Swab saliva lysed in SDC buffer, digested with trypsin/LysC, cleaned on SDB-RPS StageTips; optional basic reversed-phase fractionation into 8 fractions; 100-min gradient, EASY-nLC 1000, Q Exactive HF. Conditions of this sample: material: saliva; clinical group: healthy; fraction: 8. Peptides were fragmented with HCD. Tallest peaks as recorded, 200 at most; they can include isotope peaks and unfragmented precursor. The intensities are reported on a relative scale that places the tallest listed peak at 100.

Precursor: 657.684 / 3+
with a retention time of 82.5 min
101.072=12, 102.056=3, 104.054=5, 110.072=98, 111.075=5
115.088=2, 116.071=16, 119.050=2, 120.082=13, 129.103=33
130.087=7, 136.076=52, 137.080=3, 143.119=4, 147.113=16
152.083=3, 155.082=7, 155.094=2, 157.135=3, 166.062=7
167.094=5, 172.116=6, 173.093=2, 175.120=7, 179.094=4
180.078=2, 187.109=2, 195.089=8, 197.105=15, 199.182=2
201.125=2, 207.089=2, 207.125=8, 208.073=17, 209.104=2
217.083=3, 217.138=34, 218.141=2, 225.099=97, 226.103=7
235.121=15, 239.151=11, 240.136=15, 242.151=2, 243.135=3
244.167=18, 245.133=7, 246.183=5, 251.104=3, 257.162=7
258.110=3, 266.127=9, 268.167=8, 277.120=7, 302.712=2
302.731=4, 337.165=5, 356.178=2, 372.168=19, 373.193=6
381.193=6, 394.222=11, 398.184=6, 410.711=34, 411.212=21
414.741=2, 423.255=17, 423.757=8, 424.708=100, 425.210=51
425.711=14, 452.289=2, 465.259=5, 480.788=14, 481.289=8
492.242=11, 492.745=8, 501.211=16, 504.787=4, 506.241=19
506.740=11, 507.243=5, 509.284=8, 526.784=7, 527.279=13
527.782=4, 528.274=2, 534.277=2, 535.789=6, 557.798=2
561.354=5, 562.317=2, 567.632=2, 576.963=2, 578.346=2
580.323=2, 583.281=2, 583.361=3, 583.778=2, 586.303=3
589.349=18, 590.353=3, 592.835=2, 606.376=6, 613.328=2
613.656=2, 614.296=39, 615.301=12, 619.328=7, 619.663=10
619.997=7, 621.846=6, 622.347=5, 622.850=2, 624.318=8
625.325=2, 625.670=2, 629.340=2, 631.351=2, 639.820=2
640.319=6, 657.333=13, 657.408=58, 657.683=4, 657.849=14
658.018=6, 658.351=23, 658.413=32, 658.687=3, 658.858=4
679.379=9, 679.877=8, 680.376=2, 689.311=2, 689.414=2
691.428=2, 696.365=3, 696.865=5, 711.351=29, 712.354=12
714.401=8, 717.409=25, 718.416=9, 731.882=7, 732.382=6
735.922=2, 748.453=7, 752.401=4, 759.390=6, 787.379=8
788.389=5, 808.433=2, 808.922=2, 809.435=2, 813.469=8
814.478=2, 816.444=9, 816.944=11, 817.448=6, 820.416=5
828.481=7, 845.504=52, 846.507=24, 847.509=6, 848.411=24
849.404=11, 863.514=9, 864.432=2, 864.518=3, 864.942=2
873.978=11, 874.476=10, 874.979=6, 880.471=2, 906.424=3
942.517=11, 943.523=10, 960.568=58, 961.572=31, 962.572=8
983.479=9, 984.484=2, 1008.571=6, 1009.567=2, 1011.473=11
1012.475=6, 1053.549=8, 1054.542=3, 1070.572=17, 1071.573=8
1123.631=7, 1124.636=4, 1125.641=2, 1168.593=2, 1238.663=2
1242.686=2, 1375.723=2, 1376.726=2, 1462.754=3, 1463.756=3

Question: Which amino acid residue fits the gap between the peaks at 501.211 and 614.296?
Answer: They sit 113.085 apart, and that matches leucine or isoleucine (L/I) (residue mass 113.084).

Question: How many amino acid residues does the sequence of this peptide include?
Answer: The peptide is 17 residues long.

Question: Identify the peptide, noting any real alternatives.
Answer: SHFELPHYPGLLAHQKP - almost certain, 99%

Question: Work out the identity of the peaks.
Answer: 101.072 [Q immonium]; 102.056 [E immonium]; 110.072 [H immonium]; 111.075 [H immonium M+1]; 116.071 [y1]; 120.082 [F immonium]; 136.076 [Y immonium]; 137.080 [Y immonium M+1]; 155.082 [int. PG]; 197.105 [a2]; 207.089 [b2-H2O]; 207.125 [int. PH-CO]; 209.104 [int. AH]; 225.099 [b2]; 226.103 [b2 M+1]; 235.121 [int. PH]; 243.135 [int. EL]; 244.167 [y2]; 257.162 [int. QK]; 266.127 [int. HQ]; 268.167 [int. PGL]; 277.120 [int. FE]; 337.165 [int. AHQ]; 356.178 [b6^2]; 372.168 [b3]; 394.222 [int. HQK]; 398.184 [int. PHY]; 424.708 [b7^2]; 425.210 [b7^2 M+1]; 425.711 [b7^2 M+2]; 452.289 [int. PGLLA]; 465.259 [int. AHQK]; 480.788 [y9^2]; 481.289 [y9^2 M+1]; 501.211 [b4]; 506.241 [b8^2]; 506.740 [b8^2 M+1]; 507.243 [b8^2 M+2]; 509.284 [y4]; 562.317 [y10^2]; 580.323 [y5]; 583.281 [b10^2]; 583.778 [b10^2 M+1]; 586.303 [a5]; 589.349 [int. PGLLAH]; 590.353 [int. PGLLAH M+1]; 614.296 [b5]; 615.301 [b5 M+1]; 639.820 [b11^2]; 657.683 [p^3]; 658.018 [p^3 M+1]; 679.379 [y12^2]; 679.877 [y12^2 M+1]; 680.376 [y12^2 M+2]; 696.365 [b12^2]; 711.351 [b6]; 712.354 [b6 M+1]; 731.882 [b13^2]; 732.382 [b13^2 M+1]; 735.922 [y13^2]; 820.416 [a7]; 848.411 [b7]; 863.514 [y8]; 864.518 [y8 M+1]; 873.978 [y15^2]; 874.476 [y15^2 M+1]; 874.979 [y15^2 M+2]; 960.568 [y9]; 961.572 [y9 M+1]; 962.572 [y9 M+2]; 983.479 [a8]; 984.484 [a8 M+1]; 1011.473 [b8]; 1012.475 [b8 M+1]; 1123.631 [y10]; 1124.636 [y10 M+1]; 1125.641 [y10 M+2]; 1462.754 [b13]; 1463.756 [b13 M+1]